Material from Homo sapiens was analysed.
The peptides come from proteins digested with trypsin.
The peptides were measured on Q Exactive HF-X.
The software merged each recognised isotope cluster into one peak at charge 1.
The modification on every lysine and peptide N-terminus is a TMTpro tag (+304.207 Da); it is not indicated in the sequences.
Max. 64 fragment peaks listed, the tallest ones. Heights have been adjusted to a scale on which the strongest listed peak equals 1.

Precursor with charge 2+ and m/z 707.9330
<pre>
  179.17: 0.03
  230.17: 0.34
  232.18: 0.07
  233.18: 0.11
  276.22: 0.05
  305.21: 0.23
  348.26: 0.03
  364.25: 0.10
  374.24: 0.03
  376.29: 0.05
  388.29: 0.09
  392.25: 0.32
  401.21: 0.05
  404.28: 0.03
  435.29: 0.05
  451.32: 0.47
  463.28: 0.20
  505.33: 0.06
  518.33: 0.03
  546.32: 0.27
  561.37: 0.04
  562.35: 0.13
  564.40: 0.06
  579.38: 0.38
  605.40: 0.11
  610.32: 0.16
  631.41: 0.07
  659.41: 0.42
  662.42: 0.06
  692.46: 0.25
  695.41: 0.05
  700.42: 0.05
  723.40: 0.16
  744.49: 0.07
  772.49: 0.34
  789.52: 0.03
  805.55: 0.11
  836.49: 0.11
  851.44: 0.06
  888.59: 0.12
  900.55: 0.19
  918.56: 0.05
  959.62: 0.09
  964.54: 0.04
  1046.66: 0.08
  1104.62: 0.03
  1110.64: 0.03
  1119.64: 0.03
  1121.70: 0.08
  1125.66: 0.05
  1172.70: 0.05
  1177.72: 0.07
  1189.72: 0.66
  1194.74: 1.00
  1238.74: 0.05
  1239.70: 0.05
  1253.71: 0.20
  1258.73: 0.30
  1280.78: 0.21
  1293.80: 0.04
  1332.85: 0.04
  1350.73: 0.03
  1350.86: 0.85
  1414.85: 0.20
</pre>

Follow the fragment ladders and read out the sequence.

At charge 2+, a precursor m/z of 707.9330 gives a neutral mass of 1413.851 Da.

y series | from C-terminus | start H2O + H+ (19.018):
y1 451.32: +432.30 = K(+304.21)
y2 579.38: +128.06 = Q
y3 692.46: +113.08 = L/I
y4 805.55: +113.09 = L/I
From the last y ion to the intact peptide (MH+): 609.31 = residues left unassigned

b ions in order from the N-terminus, measured from a proton (1.007):
b1 392.25: +391.24 = S with the terminal +304.21
b2 463.28: +71.03 = A
b3 610.32: +147.04 = M(+15.99)
b4 723.40: +113.08 = L/I
b5 836.49: +113.09 = L/I
b6 964.54: +128.05 = Q
Mass difference, last b ion to MH+ minus H2O: 432.31 = K(+304.21)

The peptide that matches is SAM[+15.9949]LIQK, with a calculated mass of 1413.851 Da. Note that the steps do not separate L from I.

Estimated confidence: very high
Fragment assignments: whole tag at 305.21, a1+ at 364.25, b1+ at 392.25, a2+ at 435.29, y1+ at 451.32, b2+ at 463.28, b3-CH4SO+ at 546.32, y2-H2O+ at 561.37, y2-NH3+ at 562.35, y2+ at 579.38, b3+ at 610.32, b4-CH4SO+ at 659.41, y3+ at 692.46, a4+ at 695.41, b4+ at 723.40, b5-CH4SO+ at 772.49, y4+ at 805.55, b5+ at 836.49, y5-CH4SO+ at 888.59, b6-CH4SO+ at 900.55, y6-CH4SO+ at 959.62, b6+ at 964.54, precursor+ at 1414.85